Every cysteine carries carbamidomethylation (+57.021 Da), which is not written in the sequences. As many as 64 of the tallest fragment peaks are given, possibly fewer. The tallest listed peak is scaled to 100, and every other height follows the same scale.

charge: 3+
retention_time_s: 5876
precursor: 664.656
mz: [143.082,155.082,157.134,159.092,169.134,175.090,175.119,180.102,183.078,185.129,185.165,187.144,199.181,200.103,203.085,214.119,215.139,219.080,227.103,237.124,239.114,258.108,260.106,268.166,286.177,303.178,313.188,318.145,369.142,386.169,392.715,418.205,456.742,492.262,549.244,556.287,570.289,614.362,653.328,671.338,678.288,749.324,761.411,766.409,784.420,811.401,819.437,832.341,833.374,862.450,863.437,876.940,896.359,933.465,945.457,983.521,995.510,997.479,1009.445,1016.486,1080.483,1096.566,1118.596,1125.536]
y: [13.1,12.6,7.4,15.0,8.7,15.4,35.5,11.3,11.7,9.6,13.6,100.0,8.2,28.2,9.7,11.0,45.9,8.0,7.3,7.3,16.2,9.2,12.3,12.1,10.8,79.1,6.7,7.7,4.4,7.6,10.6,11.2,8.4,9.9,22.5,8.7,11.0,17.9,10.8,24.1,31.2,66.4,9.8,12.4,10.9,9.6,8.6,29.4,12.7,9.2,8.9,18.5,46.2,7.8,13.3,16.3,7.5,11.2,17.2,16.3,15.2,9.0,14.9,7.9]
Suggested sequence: TLAQADALQALM(+15.99)AEMDQR
Assignment confidence: very strong
Modifications: oxidation on M12 | Formula: C81H138N24O30S2 | Calculated monoisotopic mass: 1990.9452 Da | Share of listed intensity explained: 61% | Backbone bonds with an ion: 13 of 17 | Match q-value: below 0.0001 | Protein: Adenylate kinase (adk, A1B049) | Protein positions: 89-106 | Precursor neutral mass: 1990.946 Da | Order not fixed by the main ion series: T1-L2, Q4-A7
Ions assigned: 157.13 -> internal LA-CO; 175.12 -> y_1; 185.13 -> internal LA; 187.14 -> a_2; 200.10 -> internal AQ; 215.14 -> b_2; 219.08 -> internal M(+15.99)A; 258.11 -> internal ADA; 268.17 -> b_3-H2O; 286.18 -> b_3; 303.18 -> y_2; 313.19 -> internal LAQ; 386.17 -> internal AQAD; 418.21 -> y_3; 549.24 -> y_4; 653.33 -> b_7-H2O; 671.34 -> b_7; 678.29 -> y_5; 749.32 -> y_6; 766.41 -> b_8-H2O; 784.42 -> b_8; 896.36 -> y_7; 983.52 -> b_10; 1009.45 -> y_8; 1016.49 -> y_9-CH4SO; 1080.48 -> y_9

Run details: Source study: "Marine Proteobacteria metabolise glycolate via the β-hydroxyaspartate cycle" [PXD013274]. Sampled organism(s): Paracoccus denitrificans PD1222. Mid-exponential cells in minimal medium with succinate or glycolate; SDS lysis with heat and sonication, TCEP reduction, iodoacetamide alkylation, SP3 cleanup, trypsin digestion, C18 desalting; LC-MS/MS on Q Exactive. Sample details: strain: PD1222; material: cells; time: mid-exponential phase; extract: SDS lysate, tryptic peptides (SP3). Protease: trypsin. Data were collected on Q Exactive.